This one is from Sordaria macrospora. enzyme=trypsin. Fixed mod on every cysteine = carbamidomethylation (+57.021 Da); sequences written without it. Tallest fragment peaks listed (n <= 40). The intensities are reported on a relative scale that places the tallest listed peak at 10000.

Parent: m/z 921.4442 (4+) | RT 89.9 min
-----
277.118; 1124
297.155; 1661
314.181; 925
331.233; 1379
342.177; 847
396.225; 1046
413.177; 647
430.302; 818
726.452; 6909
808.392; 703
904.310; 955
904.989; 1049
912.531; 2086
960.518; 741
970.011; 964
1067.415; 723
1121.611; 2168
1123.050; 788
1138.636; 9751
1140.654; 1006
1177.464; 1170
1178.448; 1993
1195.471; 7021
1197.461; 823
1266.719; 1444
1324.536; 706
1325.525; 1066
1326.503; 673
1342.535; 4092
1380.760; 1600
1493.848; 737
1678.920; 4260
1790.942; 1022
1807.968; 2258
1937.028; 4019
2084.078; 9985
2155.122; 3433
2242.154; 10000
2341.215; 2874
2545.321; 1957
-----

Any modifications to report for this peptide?
No, none to report.

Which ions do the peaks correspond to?
331.233,y3 +IAK
430.302,y4 +V
726.452,y7 +PAQ
912.531,y8 +W
1138.636,y10 +PE
1266.719,y11 +K
1380.760,y12 +N
1493.848,y13 +L
1678.920,y15 +GQ
1807.968,y16 +E
1937.028,y17 +E
2084.078,y18 +F
2155.122,y19 +A
2242.154,y20 +S
2341.215,y21 +V
2545.321,y23 +GF
342.177,b4
1067.415,b10
1195.471,b12 +AG
1342.535,b13 +F
1121.611,y10-17
1790.942,y16-17
1177.464,b12-18
1178.448,b12-17
1324.536,b13-18
1325.525,b13-17
314.181,a4
277.118,int FE
297.155,int PAQ
396.225,int PAQV

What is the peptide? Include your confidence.
GQGVMSDNDYAGFVSAFEEGQLNKPEWPAQVIAK (99%)